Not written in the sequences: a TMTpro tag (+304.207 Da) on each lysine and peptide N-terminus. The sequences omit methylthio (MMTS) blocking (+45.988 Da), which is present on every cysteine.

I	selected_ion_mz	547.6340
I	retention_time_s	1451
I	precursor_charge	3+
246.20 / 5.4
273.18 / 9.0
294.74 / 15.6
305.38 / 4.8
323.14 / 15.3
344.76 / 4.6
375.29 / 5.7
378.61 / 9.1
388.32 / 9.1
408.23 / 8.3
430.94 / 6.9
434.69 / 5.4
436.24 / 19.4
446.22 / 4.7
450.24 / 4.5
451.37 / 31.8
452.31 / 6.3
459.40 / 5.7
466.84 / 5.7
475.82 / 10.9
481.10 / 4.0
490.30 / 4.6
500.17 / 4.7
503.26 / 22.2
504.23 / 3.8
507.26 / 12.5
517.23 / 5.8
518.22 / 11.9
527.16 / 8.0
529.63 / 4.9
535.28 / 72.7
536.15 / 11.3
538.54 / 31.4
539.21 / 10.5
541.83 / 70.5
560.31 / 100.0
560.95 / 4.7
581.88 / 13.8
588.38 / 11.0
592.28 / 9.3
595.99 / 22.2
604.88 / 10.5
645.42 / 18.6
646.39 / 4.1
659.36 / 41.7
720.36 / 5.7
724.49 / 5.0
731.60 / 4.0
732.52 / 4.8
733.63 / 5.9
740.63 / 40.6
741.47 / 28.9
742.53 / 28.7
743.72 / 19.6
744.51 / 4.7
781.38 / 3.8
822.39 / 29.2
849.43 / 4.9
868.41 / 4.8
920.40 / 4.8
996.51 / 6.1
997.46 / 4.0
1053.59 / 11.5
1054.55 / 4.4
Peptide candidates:
#1 GSSTSGSQGHK	secure, 99%
PTMs: only the fixed ones
Molecular formula: C55[13C]14H115N17[15N]4O24
Backbone bonds with an ion: 7 of 10
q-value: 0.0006
Species: Homo sapiens
Observed mass: 1639.880 Da
Labelled peaks:
mz,ion
451.37,y1 +K
588.38,y2 +H
294.74,y2++
645.42,y3 +G
323.14,y3++
430.94,y5++ +SQ
459.40,y6++ +G
503.26,y7++ +S
724.49,b5
781.38,b6 +G
868.41,b7 +S
996.51,b8 +Q
1053.59,b9 +G
527.16,b9++
595.99,b10++ +H
518.22,b3-H2O or b9-H2O++
541.83,prec-H2O+++
452.31,y1 iso1
646.39,y3 iso1
997.46,b8 iso1
1054.55,b9 iso1

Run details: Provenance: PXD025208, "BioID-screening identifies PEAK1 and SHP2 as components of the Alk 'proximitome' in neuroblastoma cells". The specimen is from Homo sapiens. Sample details: strain: neuroblastoma cell line expressing inducible ALK-BirA*; material: cells; extract: streptavidin pull-down of biotinylated proteins. For digestion, trypsin was used. Peptides were fragmented with CID and the spectra were recorded on Orbitrap Fusion Lumos. Fragment masses are of low resolution, good to about 0.5 m/z.